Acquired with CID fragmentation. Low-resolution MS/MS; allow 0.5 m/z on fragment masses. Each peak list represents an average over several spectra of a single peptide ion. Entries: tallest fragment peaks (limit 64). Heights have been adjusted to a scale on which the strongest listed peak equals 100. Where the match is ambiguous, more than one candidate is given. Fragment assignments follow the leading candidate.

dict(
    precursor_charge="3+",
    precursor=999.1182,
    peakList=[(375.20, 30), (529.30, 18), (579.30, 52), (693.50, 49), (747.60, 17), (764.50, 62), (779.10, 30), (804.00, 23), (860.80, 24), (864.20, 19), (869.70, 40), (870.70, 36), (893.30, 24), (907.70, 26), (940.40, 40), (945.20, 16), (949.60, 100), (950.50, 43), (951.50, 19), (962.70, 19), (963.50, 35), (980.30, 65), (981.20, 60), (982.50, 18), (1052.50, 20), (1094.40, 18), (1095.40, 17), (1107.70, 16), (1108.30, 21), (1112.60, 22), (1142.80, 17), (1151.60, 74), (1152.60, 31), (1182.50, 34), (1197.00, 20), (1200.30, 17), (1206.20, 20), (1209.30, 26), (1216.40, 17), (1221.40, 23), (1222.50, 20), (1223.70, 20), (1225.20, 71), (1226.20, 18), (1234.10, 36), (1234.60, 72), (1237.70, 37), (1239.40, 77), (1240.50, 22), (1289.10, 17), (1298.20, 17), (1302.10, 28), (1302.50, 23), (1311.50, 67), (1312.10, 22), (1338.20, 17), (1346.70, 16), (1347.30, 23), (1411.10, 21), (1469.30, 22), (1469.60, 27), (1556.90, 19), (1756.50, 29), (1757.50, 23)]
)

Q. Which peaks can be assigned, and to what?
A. {"1239.40": "y12", "1311.50": "b27²⁺", "980.30": "y9", "764.50": "y7", "579.30": "y5", "693.50": "y6", "940.40": "b10", "1237.70": "b26²⁺", "1234.10": "y25²⁺", "1182.50": "y11", "779.10": "b16²⁺", "375.20": "y3", "1302.10": "b27-H2O²⁺", "1469.60": "b15", "907.70": "b19²⁺", "1209.30": "b25²⁺", "893.30": "y8", "1112.60": "b12", "1240.50": "y12 iso1", "1411.10": "b29²⁺", "1556.90": "b16", "1094.40": "b12-H2O", "529.30": "b5", "1298.20": "y26²⁺", "1200.30": "b25-H2O²⁺", "1289.10": "y26-H2O²⁺", "1107.70": "b23-H2O²⁺", "1346.70": "b28²⁺"}

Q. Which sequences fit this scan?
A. ESLAQGPDAATADELSSLGSDSEANGFAER (confidence 99%)

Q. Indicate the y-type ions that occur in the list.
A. y3, y5, y6, y7, y8, y9, y11, y12, y25 and y26.